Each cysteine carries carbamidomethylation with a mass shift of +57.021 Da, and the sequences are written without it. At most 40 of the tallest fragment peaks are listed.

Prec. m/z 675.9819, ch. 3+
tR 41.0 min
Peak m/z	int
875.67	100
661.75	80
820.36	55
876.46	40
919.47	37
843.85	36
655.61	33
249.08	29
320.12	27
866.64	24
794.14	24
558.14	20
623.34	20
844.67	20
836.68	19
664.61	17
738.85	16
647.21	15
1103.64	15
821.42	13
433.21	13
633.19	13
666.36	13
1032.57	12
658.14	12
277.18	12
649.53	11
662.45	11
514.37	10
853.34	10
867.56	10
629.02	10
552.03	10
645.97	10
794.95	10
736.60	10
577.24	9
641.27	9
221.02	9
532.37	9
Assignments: 623.34 [y5], 736.60 [y6 +L], 794.14 [y14^2], 875.67 [y15^2 +Y], 277.18 [b2 +YL], 577.24 [b4 +YD[Cation:Na]], 552.03 [b9^2], 645.97 [b11^2 +TS], 320.12 [y2-H2O], 514.37 [b8-H2O^2], 249.08 [a2]
Proposed peptides: {"YLYDMTVHGTSLPSTYR, carrying a sodium ion in place of a proton (+21.982 Da) at an undetermined site": "low, 40%", "other": "low, 60%"}
Measured neutral mass: 2024.924 Da

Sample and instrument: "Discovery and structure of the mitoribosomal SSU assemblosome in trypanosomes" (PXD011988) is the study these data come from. Source species: Trypanosoma brucei brucei TREU927. Sample details: strain: TREU927; material: affinity-purified mitoribosomal small subunit assembly intermediate. The digesting enzyme was trypsin. Run on LTQ Orbitrap Elite. Fragment masses are of low resolution, good to about 0.5 m/z.